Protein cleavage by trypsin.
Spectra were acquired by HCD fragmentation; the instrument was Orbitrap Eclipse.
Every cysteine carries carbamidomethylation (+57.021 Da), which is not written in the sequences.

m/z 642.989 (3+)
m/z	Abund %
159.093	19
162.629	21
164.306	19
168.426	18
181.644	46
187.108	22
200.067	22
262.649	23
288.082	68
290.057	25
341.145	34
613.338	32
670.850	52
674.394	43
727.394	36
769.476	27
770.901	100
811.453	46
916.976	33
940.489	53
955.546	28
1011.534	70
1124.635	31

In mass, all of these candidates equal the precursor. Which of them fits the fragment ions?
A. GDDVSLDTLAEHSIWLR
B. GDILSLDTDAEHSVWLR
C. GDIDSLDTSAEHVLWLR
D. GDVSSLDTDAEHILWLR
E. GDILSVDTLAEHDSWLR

Final answer: A, GDDVSLDTLAEHSIWLR. b and y ions matched to peaks: 10 for A, 0 for B, 0 for C, 0 for D and 0 for E.

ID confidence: 0.99
What each peak is: 159.093: imm W, 187.108: internal VS, 288.082: b3, 613.338: y10²⁺, 670.850: y11²⁺, 674.394: y5, 727.394: y12²⁺, 770.901: y13²⁺, 811.453: y6, 940.489: y7, 1011.534: y8, 1124.635: y9